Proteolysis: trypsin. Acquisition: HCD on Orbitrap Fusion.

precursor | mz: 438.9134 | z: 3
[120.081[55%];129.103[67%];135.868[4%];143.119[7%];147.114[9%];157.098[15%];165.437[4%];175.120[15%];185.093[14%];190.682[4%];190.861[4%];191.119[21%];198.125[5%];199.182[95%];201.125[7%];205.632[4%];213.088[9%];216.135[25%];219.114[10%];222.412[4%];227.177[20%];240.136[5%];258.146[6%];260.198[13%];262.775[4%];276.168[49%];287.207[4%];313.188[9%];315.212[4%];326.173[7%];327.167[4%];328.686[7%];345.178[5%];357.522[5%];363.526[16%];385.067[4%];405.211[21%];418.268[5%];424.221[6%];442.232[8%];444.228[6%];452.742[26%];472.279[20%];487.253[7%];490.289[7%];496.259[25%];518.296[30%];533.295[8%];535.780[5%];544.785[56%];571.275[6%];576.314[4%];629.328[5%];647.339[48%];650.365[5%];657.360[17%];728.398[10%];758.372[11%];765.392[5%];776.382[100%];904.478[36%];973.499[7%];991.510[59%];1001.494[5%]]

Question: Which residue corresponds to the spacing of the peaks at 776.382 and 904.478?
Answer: The gap comes to 128.096. The residue that fits is lysine (K), residue mass 128.095.

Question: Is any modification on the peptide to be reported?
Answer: Negative.

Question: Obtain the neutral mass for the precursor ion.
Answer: The expression (m/z − 1.00728) × 3 evaluates to 1313.718 Da.

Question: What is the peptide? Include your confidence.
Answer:
  ILPSKEEIETR 99%

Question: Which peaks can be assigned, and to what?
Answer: 776.382 y6; 199.182 a2; 991.510 y8; 544.785 y9(2+); 276.168 y2; 647.339 y5; 904.478 y7; 518.296 y4; 452.742 y7(2+); 496.259 y8(2+); 216.135 internal SK; 405.211 y3; 227.177 b2; 363.526 y9(3+); 157.098 internal PS-28; 175.120 y1; 185.093 internal PS; 758.372 y6-18; 313.188 internal PSK; 442.232 internal PSKE; 973.499 y8-18; 487.253 y8-18(2+); 571.275 internal PSKEE; 258.146 internal KE; 444.228 y7-17(2+); 629.328 y5-18; 198.125 internal SK-18; 535.780 y9-18(2+); 240.136 internal KE-18; 345.178 internal SKE; 327.167 internal SKE-18